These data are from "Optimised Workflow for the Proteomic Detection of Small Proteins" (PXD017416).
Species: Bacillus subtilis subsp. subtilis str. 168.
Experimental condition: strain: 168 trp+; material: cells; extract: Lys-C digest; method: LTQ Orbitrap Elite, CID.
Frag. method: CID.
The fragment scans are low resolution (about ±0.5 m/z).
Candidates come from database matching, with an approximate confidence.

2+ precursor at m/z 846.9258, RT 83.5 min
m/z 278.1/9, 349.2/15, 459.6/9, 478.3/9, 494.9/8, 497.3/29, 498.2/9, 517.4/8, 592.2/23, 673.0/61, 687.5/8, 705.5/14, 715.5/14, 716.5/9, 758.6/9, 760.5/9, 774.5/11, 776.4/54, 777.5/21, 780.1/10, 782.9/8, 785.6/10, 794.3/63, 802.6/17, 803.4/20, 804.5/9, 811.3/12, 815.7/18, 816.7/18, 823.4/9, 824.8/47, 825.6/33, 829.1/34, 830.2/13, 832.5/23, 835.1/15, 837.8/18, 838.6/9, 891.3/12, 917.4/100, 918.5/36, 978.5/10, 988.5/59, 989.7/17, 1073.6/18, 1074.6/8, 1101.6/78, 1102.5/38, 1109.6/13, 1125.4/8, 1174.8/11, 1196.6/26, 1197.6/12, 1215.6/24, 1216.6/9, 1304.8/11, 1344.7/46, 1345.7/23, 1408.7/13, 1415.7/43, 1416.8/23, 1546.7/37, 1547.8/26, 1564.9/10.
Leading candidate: [+57.0215]-ARVISMSDAINEAMK [0.85]
Formula: C69H121N21O24S2; Calculated monoisotopic mass: 1691.8335 Da; Bonds covered: 13 of 14; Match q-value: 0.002; Protein's organism: Bacillus subtilis; Observed mass: 1691.837 Da
Peak assignments:
m/z 278.1/9 [y2], 349.2/15 [y3], 459.6/9 [none], 478.3/9 [y4], 494.9/8 [b9^2+], 497.3/29 [b4], 498.2/9 [b4 iso1], 517.4/8 [none], 592.2/23 [y5], 673.0/61 [b12^2+], 687.5/8 [none], 705.5/14 [y6], 715.5/14 [b6], 716.5/9 [none], 758.6/9 [none], 760.5/9 [none], 774.5/11 [none], 776.4/54 [y7], 777.5/21 [y7 iso1], 780.1/10 [none], 782.9/8 [y14^2+], 785.6/10 [none], 794.3/63 [none], 802.6/17 [none], 803.4/20 [none], 804.5/9 [none], 811.3/12 [none], 815.7/18 [none], 816.7/18 [none], 823.4/9 [none], 824.8/47 [none], 825.6/33 [none], 829.1/34 [none], 830.2/13 [none], 832.5/23 [none], 835.1/15 [none], 837.8/18 [p-H2O^2+], 838.6/9 [none], 891.3/12 [y8], 917.4/100 [b8], 918.5/36 [b8 iso1], 978.5/10 [y9], 988.5/59 [b9], 989.7/17 [b9 iso1], 1073.6/18 [a10], 1074.6/8 [none], 1101.6/78 [b10], 1102.5/38 [b10 iso1], 1109.6/13 [y10], 1125.4/8 [none], 1174.8/11 [none], 1196.6/26 [y11], 1197.6/12 [none], 1215.6/24 [b11], 1216.6/9 [b11 iso1], 1304.8/11 [none], 1344.7/46 [b12], 1345.7/23 [b12 iso1], 1408.7/13 [y13], 1415.7/43 [b13], 1416.8/23 [b13 iso1], 1546.7/37 [b14], 1547.8/26 [none], 1564.9/10 [none].